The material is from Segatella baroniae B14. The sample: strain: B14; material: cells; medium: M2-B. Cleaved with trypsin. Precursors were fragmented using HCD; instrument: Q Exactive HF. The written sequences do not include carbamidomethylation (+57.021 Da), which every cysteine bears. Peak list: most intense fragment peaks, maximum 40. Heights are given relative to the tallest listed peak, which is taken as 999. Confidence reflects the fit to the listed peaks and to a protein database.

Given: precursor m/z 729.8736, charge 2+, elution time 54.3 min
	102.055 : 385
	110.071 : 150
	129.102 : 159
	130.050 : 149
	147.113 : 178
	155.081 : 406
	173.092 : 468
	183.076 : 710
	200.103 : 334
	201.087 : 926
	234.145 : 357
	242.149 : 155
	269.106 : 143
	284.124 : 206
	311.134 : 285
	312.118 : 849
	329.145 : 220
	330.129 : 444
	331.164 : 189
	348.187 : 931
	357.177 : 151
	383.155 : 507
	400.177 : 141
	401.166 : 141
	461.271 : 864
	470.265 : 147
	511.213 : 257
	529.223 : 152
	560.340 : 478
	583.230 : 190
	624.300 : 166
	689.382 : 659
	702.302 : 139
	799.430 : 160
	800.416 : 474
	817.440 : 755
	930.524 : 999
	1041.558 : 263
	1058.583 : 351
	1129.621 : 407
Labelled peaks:
147.113 y1
234.145 y2
348.187 y3
461.271 y4
560.340 y5
689.382 y6
817.440 y7
930.524 y8
1058.583 y9
1129.621 y10
201.087 b2
330.129 b3
401.166 b4
529.223 b5
129.102 y1-H2O
331.164 y3-NH3
799.430 y7-H2O
800.416 y7-NH3
1041.558 y9-NH3
183.076 b2-H2O
312.118 b3-H2O
383.155 b4-H2O
511.213 b5-H2O
624.300 b6-H2O
102.055 a1
173.092 a2
200.103 internal-AQ
242.149 internal-QL
311.134 internal-EAQ-H2O
329.145 internal-EAQ
357.177 internal-QEV
Top candidate: EAEAQLQEVINSK
ID confidence: firm, 99%
Could also be: none close
Chemical formula: C61H103N17O24 | Theoretical neutral mass: 1457.7362 Da | Precursor mass error: -2.4 ppm | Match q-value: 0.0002 | Residues the ladder does not order: E1-A2